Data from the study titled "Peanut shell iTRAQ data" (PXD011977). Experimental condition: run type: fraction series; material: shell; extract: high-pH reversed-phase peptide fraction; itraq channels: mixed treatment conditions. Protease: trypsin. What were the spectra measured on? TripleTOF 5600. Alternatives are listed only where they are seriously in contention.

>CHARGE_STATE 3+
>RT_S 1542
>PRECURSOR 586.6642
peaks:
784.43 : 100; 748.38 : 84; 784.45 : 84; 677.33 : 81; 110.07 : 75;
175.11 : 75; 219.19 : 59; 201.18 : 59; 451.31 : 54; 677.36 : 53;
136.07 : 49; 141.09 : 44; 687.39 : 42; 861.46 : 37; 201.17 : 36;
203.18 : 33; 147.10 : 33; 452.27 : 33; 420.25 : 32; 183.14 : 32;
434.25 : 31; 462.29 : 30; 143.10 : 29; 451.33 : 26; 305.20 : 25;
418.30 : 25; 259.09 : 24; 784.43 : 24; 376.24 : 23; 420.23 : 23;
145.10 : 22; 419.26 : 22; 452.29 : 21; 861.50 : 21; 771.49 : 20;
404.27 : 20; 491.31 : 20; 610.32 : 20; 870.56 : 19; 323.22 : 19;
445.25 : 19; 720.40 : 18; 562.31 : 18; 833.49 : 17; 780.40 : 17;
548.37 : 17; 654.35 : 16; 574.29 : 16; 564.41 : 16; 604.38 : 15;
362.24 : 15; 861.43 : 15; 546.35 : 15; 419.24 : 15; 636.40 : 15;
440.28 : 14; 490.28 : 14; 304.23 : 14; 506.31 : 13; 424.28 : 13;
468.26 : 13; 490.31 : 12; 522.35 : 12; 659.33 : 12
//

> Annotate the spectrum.
445.25 y4+
574.29 y5+
687.39 y6+
784.43 y7+
434.25 b1+
562.31 b2+
677.33 b3+
748.38 b4+
861.46 b5+
654.35 y12-NH3++
659.33 b3-H2O+

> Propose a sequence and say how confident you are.
[+304.2054]-EQDALIPLEQAAR - very strong, 99%

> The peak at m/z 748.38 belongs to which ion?
Ion: b4+. m/z: 748.38. Corresponds to the first 4 residues (EQDA), charge 1+.